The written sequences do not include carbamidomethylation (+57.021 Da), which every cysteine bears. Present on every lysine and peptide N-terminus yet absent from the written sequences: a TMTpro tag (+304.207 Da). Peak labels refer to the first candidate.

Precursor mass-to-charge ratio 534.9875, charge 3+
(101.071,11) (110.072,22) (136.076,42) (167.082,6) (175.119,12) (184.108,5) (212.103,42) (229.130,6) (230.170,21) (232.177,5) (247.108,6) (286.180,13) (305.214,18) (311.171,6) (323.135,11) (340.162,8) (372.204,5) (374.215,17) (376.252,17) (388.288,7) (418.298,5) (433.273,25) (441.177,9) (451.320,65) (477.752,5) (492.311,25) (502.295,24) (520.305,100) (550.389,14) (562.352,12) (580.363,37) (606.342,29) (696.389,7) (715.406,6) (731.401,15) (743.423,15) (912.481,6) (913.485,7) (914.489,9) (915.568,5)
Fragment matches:
451.320: y1
550.389: y2
606.342: b3
372.204: b4 2+
477.752: b6 2+
110.072: imm H
305.214: cleaved tag
Plausible peptides:
1) SVDHPNVVK: secure
PTMs: only the fixed ones | Formula: C59[13C]14H121N15[15N]4O20 | Calculated mass: 1601.9386 Da | Mass error: +1.3 ppm | Intensity explained: 23% | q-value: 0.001 | Precursor neutral mass: 1601.941 Da | Order taken from the database: S1-D3, P5-N6

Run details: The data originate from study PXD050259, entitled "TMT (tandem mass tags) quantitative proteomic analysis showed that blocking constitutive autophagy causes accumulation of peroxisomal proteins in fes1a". The material is from Arabidopsis thaliana. Sample conditions: material: seedlings; medium: MS solid medium. Proteolysis: trypsin. Acquisition details: instrument Q Exactive HF, fragmentation HCD.